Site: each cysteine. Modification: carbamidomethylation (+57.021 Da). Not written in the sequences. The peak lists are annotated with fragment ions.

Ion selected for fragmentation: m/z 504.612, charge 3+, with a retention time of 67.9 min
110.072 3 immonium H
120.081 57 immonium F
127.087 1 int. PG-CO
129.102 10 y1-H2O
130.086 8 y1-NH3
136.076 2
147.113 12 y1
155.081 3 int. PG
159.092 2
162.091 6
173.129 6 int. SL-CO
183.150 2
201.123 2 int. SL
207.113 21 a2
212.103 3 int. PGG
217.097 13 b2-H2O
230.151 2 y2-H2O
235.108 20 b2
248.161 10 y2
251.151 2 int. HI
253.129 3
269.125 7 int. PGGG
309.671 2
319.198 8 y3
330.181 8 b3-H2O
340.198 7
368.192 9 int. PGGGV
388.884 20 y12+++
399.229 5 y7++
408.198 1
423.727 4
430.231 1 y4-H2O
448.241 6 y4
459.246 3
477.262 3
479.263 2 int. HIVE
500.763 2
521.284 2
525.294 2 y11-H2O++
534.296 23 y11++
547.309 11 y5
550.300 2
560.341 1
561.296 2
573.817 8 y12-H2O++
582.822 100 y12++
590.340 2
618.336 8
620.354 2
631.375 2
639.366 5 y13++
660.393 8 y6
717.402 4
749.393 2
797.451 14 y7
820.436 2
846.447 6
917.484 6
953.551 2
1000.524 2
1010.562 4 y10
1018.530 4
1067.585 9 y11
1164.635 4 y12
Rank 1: FSLPGGGVHIVEATK, probability 99%
Mods: none
Intensity explained: 83%
Backbone bonds with an ion: 11 of 14
Precursor neutral mass: 1510.814 Da

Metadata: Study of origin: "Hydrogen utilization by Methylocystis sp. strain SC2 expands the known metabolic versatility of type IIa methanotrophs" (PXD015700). The sample was taken from Methylocystis hydrogenophila. Digestion was done with trypsin. Acquisition was done on Q Exactive.